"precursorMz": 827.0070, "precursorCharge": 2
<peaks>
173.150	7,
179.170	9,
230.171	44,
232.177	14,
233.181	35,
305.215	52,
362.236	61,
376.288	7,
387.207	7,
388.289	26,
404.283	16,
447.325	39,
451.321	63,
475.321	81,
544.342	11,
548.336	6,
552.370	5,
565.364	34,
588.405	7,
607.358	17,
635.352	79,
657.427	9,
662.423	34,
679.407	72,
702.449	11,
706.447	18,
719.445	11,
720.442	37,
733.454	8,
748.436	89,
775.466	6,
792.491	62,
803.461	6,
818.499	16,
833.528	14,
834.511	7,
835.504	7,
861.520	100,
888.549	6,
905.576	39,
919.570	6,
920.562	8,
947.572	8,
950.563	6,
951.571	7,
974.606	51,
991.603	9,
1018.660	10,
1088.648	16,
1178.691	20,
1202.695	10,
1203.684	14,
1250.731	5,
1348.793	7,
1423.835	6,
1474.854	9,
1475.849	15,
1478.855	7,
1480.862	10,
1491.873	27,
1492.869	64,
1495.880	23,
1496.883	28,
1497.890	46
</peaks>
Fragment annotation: 451.321 -> y1, 565.364 -> y2, 679.407 -> y3, 792.491 -> y4, 905.576 -> y5, 1018.660 -> y6, 1178.691 -> y7, 362.236 -> b1, 475.321 -> b2, 635.352 -> b3, 748.436 -> b4, 861.520 -> b5, 974.606 -> b6, 1088.648 -> b7, 1202.695 -> b8, 548.336 -> y2-NH3, 775.466 -> y4-NH3, 888.549 -> y5-NH3, 447.325 -> a2, 607.358 -> a3, 720.442 -> a4, 833.528 -> a5, 818.499 -> p-NH3²⁺, 387.207 -> LC(+57.02)I internal, 305.215 -> intact tag
Call: (+304.21)-GLC(+57.02)IIINNK(+304.21) (prob. 0.99)
Monoisotopic mass: 1651.9940 Da; Precursor error: +3.3 ppm; Matched intensity: 62%; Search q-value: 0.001; From protein: Caspase-3 (CASP3, P42574); Taxon: Homo sapiens; Precursor neutral mass: 1651.999 Da; Cleavage: one end was not made by the enzyme

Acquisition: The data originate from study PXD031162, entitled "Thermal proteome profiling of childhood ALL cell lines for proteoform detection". Species sampled: Homo sapiens. For digestion, trypsin was used. Instrument: Q Exactive HF (fragmentation by HCD).